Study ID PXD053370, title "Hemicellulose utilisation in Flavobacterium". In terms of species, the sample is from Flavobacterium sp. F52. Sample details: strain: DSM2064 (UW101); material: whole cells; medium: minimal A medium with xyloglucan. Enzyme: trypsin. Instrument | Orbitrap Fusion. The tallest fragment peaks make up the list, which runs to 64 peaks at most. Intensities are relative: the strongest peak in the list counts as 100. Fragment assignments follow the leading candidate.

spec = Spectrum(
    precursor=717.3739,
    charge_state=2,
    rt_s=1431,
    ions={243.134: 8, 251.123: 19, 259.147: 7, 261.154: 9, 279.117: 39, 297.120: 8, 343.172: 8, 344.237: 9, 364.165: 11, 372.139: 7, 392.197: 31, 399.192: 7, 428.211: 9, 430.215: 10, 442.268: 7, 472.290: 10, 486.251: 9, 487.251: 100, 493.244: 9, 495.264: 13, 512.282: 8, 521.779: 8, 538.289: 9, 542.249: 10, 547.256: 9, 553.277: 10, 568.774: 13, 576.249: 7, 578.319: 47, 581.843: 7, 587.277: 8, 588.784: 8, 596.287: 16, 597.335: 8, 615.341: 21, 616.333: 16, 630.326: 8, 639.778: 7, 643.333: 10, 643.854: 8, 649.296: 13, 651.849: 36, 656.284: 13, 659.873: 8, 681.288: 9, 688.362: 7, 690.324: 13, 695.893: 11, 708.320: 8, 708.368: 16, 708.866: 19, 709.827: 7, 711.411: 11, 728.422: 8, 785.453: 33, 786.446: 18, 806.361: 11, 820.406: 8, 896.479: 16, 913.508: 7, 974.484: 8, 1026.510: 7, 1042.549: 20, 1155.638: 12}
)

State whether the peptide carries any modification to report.
No.

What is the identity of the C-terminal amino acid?
K, that is, lysine.

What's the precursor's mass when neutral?
Mass (neutral) 1432.733 Da, computed as (m/z − 1.00728) × 2.

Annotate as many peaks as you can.
243.13 internal LE | 251.12 a2 | 261.15 y2 | 279.12 b2 | 392.20 b3 | 428.21 internal LEQG | 487.25 y4 | 521.78 y9^2 | 578.32 y10^2 | 597.34 y5-H2O | 615.34 y5 | 643.33 y11-NH3^2 | 649.30 b5 | 651.85 y11^2 | 708.37 precursor-H2O^2 | 708.87 precursor-NH3^2 | 711.41 y6-NH3 | 728.42 y6 | 785.45 y7 | 896.48 y8-NH3 | 913.51 y8 | 1042.55 y9 | 1155.64 y10

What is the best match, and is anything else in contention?
- MFLEQGIKPENK - 0.99

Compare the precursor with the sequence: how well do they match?
From the calculated m/z, 717.3765, an error of -3.6 ppm follows.